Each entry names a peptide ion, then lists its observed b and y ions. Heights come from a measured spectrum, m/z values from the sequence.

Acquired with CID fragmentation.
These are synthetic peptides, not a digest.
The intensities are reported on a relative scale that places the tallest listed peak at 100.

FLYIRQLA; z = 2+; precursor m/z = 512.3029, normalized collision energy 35
m/z = 203.139; abundance = 2; id = y2 | m/z = 261.160; abundance = 35; id = b2 | m/z = 382.227; abundance = 13; id = y6 2+ | m/z = 411.237; abundance = 10; id = b6 2+ | m/z = 424.223; abundance = 20; id = b3
m/z = 438.769; abundance = 3; id = y7 2+ | m/z = 467.779; abundance = 69; id = b7 2+ | m/z = 487.299; abundance = 18; id = y4 | m/z = 537.307; abundance = 4; id = b4 | m/z = 600.383; abundance = 27; id = y5
m/z = 693.408; abundance = 3; id = b5 | m/z = 763.446; abundance = 100; id = y6 | m/z = 821.467; abundance = 12; id = b6 | m/z = 876.530; abundance = 2; id = y7

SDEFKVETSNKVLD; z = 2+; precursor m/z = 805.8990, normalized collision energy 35
m/z = 247.129; abundance = 2; id = y2 | m/z = 332.109; abundance = 10; id = b3 | m/z = 346.197; abundance = 2; id = y3 | m/z = 453.232; abundance = 2; id = y8 2+ | m/z = 474.292; abundance = 5; id = y4
m/z = 479.177; abundance = 16; id = b4 | m/z = 502.767; abundance = 1; id = y9 2+ | m/z = 512.235; abundance = 3; id = b9 2+ | m/z = 566.814; abundance = 5; id = y10 2+ | m/z = 569.257; abundance = 1; id = b10 2+
m/z = 588.335; abundance = 6; id = y5 | m/z = 607.272; abundance = 13; id = b5 | m/z = 633.304; abundance = 11; id = b11 2+ | m/z = 640.348; abundance = 18; id = y11 2+ | m/z = 675.367; abundance = 16; id = y6
m/z = 682.838; abundance = 100; id = b12 2+ | m/z = 704.870; abundance = 29; id = y12 2+ | m/z = 706.341; abundance = 35; id = b6 | m/z = 739.380; abundance = 98; id = b13 2+ | m/z = 762.383; abundance = 14; id = y13 2+
m/z = 776.415; abundance = 22; id = y7 | m/z = 835.383; abundance = 27; id = b7 | m/z = 905.457; abundance = 21; id = y8 | m/z = 936.431; abundance = 15; id = b8 | m/z = 1004.526; abundance = 21; id = y9
m/z = 1023.463; abundance = 5; id = b9 | m/z = 1132.621; abundance = 8; id = y10 | m/z = 1137.506; abundance = 12; id = b10 | m/z = 1265.601; abundance = 13; id = b11 | m/z = 1279.689; abundance = 2; id = y11
m/z = 1364.669; abundance = 4; id = b12

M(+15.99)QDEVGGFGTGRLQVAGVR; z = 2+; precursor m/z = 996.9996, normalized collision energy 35
m/z = 402.246; abundance = 1; id = y4 | m/z = 501.314; abundance = 1; id = y5 | m/z = 520.171; abundance = 2; id = b4 | m/z = 629.373; abundance = 1; id = y6 | m/z = 659.373; abundance = 2; id = y13 2+
m/z = 687.884; abundance = 4; id = y14 2+ | m/z = 733.282; abundance = 1; id = b7 | m/z = 737.418; abundance = 23; id = y15 2+ | m/z = 742.457; abundance = 3; id = y7 | m/z = 801.939; abundance = 100; id = y16 2+
m/z = 859.453; abundance = 9; id = y17 2+ | m/z = 880.351; abundance = 1; id = b8 | m/z = 909.944; abundance = 2; id = b18 2+ | m/z = 923.482; abundance = 6; id = y18 2+ | m/z = 955.580; abundance = 11; id = y9
m/z = 1056.627; abundance = 1; id = y10 | m/z = 1113.649; abundance = 1; id = y11 | m/z = 1818.880; abundance = 3; id = b18

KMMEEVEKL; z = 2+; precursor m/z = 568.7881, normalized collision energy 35
m/z = 260.197; abundance = 18; id = y2 | m/z = 373.700; abundance = 3; id = y6 2+ | m/z = 374.672; abundance = 2; id = b6 2+ | m/z = 389.239; abundance = 7; id = y3 | m/z = 391.183; abundance = 4; id = b3
m/z = 439.193; abundance = 2; id = b7 2+ | m/z = 488.308; abundance = 10; id = y4 | m/z = 503.241; abundance = 18; id = b8 2+ | m/z = 504.741; abundance = 6; id = y8 2+ | m/z = 520.226; abundance = 9; id = b4
m/z = 617.350; abundance = 12; id = y5 | m/z = 649.268; abundance = 9; id = b5 | m/z = 746.393; abundance = 13; id = y6 | m/z = 748.337; abundance = 26; id = b6 | m/z = 877.434; abundance = 100; id = y7
m/z = 1005.474; abundance = 13; id = b8 | m/z = 1008.474; abundance = 52; id = y8

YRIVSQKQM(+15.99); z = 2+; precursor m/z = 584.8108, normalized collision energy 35
m/z = 275.636; abundance = 19; id = y4 2+ | m/z = 294.112; abundance = 9; id = y2 | m/z = 320.172; abundance = 8; id = b2 | m/z = 422.207; abundance = 13; id = y3 | m/z = 433.256; abundance = 4; id = b3
m/z = 438.259; abundance = 3; id = b7 2+ | m/z = 502.288; abundance = 88; id = b8 2+ | m/z = 532.324; abundance = 45; id = b4 | m/z = 550.265; abundance = 4; id = y4 | m/z = 619.356; abundance = 11; id = b5
m/z = 637.297; abundance = 22; id = y5 | m/z = 736.366; abundance = 4; id = y6 | m/z = 747.415; abundance = 32; id = b6 | m/z = 849.450; abundance = 7; id = y7 | m/z = 875.510; abundance = 100; id = b7
m/z = 1003.568; abundance = 13; id = b8

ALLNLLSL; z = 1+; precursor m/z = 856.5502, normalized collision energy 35
m/z = 298.213; abundance = 3; id = b3 | m/z = 412.255; abundance = 15; id = b4 | m/z = 445.302; abundance = 1; id = y4 | m/z = 525.340; abundance = 57; id = b5 | m/z = 559.345; abundance = 5; id = y5
m/z = 638.424; abundance = 100; id = b6 | m/z = 672.429; abundance = 8; id = y6 | m/z = 725.456; abundance = 36; id = b7

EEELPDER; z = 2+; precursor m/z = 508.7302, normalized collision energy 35
m/z = 175.119; abundance = 3; id = y1 | m/z = 258.624; abundance = 1; id = y4 2+ | m/z = 259.092; abundance = 2; id = b2 | m/z = 304.162; abundance = 18; id = y2 | m/z = 379.688; abundance = 2; id = y6 2+
m/z = 388.135; abundance = 2; id = b3 | m/z = 419.188; abundance = 2; id = y3 | m/z = 444.209; abundance = 1; id = y7 2+ | m/z = 501.219; abundance = 4; id = b4 | m/z = 516.241; abundance = 100; id = y4
m/z = 629.325; abundance = 6; id = y5 | m/z = 713.299; abundance = 3; id = b6 | m/z = 758.368; abundance = 4; id = y6 | m/z = 842.341; abundance = 1; id = b7

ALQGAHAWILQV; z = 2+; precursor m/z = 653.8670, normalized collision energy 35
m/z = 246.145; abundance = 10; id = y2 | m/z = 359.229; abundance = 12; id = y3 | m/z = 472.313; abundance = 6; id = y4 | m/z = 474.756; abundance = 6; id = b9 2+ | m/z = 531.298; abundance = 24; id = b10 2+
m/z = 561.806; abundance = 5; id = y10 2+ | m/z = 578.305; abundance = 2; id = b6 | m/z = 595.327; abundance = 100; id = b11 2+ | m/z = 835.421; abundance = 17; id = b8 | m/z = 948.505; abundance = 42; id = b9
m/z = 994.547; abundance = 2; id = y9 | m/z = 1061.589; abundance = 34; id = b10

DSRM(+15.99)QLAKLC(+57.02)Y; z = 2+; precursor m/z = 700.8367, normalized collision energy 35
m/z = 342.112; abundance = 34; id = y2 | m/z = 359.167; abundance = 3; id = b3 | m/z = 455.196; abundance = 16; id = y3 | m/z = 473.742; abundance = 9; id = b8 2+ | m/z = 506.203; abundance = 3; id = b4
m/z = 521.757; abundance = 31; id = y8 2+ | m/z = 530.284; abundance = 25; id = b9 2+ | m/z = 583.291; abundance = 28; id = y4 | m/z = 599.807; abundance = 6; id = y9 2+ | m/z = 610.300; abundance = 66; id = b10 2+
m/z = 634.261; abundance = 28; id = b5 | m/z = 643.323; abundance = 100; id = y10 2+ | m/z = 654.328; abundance = 22; id = y5 | m/z = 747.345; abundance = 25; id = b6 | m/z = 767.412; abundance = 9; id = y6
m/z = 818.383; abundance = 56; id = b7 | m/z = 895.471; abundance = 6; id = y7 | m/z = 946.477; abundance = 44; id = b8 | m/z = 1042.506; abundance = 9; id = y8 | m/z = 1059.562; abundance = 31; id = b9

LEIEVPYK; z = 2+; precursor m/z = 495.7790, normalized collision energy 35
m/z = 243.134; abundance = 44; id = b2 | m/z = 356.218; abundance = 5; id = b3 | m/z = 374.716; abundance = 4; id = y6 2+ | m/z = 407.229; abundance = 12; id = y3 | m/z = 485.261; abundance = 3; id = b4
m/z = 506.297; abundance = 8; id = y4 | m/z = 584.329; abundance = 5; id = b5 | m/z = 635.340; abundance = 23; id = y5 | m/z = 748.424; abundance = 100; id = y6 | m/z = 877.467; abundance = 6; id = y7

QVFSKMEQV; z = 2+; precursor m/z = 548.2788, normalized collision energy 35
m/z = 228.134; abundance = 21; id = b2 | m/z = 246.145; abundance = 15; id = y2 | m/z = 361.181; abundance = 2; id = y6 2+ | m/z = 375.203; abundance = 6; id = b3 | m/z = 425.710; abundance = 12; id = b7 2+
m/z = 434.715; abundance = 27; id = y7 2+ | m/z = 462.235; abundance = 6; id = b4 | m/z = 484.250; abundance = 6; id = y8 2+ | m/z = 489.739; abundance = 100; id = b8 2+ | m/z = 506.228; abundance = 12; id = y4
m/z = 634.323; abundance = 12; id = y5 | m/z = 721.355; abundance = 21; id = y6 | m/z = 850.413; abundance = 10; id = b7 | m/z = 868.423; abundance = 38; id = y7 | m/z = 967.492; abundance = 4; id = y8
m/z = 978.471; abundance = 8; id = b8

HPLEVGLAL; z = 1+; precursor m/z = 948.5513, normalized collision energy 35
m/z = 348.203; abundance = 2; id = b3 | m/z = 373.245; abundance = 1; id = y4 | m/z = 472.313; abundance = 7; id = y5 | m/z = 477.246; abundance = 6; id = b4 | m/z = 576.314; abundance = 15; id = b5
m/z = 601.356; abundance = 9; id = y6 | m/z = 633.336; abundance = 7; id = b6 | m/z = 714.440; abundance = 35; id = y7 | m/z = 746.420; abundance = 60; id = b7 | m/z = 811.492; abundance = 42; id = y8
m/z = 817.457; abundance = 100; id = b8